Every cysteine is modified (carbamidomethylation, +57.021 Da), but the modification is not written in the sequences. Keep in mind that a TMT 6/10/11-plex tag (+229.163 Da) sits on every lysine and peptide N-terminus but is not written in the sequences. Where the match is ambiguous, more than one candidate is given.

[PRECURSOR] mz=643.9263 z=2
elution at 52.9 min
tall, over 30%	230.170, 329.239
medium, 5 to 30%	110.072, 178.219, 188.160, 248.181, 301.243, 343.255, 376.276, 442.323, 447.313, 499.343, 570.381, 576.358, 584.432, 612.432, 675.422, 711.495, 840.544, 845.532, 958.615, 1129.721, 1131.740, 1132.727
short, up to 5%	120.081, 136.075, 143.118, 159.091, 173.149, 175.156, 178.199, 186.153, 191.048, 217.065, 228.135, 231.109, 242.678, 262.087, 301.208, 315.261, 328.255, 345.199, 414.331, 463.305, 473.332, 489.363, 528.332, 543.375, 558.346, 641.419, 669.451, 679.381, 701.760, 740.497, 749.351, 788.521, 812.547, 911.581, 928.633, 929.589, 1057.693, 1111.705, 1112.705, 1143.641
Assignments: 376.276 y1 +K, 447.313 y2 +A, 576.358 y3 +E, 675.422 y4 +V, 788.521 y5 +I, 845.532 y6 +G, 958.615 y7 +L, 329.239 b1 +V, 442.323 b2 +L, 499.343 b3 +G, 612.432 b4 +I, 711.495 b5 +V, 840.544 b6 +E, 911.581 b7 +A, 558.346 y3-H2O, 301.243 a1, 414.331 a2, 584.432 a4, 812.547 a6, 230.170 cleaved tag
Peptide matches:
- VLGIVEAK: 0.99
Mods: only the fixed ones
Error: +0.4 ppm
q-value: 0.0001
Source protein: EH domain-binding protein 1-like protein 1 (Ehbp1l1, Q99MS7)
Position in protein: 1112-1119
Neutral mass: 1285.838 Da

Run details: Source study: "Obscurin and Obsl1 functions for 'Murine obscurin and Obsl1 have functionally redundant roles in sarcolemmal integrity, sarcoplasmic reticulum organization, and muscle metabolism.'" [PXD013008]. Taxon: Mus musculus. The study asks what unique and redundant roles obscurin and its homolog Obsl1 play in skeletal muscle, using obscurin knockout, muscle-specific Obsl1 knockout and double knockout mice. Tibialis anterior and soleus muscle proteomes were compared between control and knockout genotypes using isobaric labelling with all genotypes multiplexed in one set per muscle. The sample: run type: fraction series; material: soleus muscle. Digestion protease: trypsin. Instrument: LTQ Orbitrap Elite (fragmentation by HCD).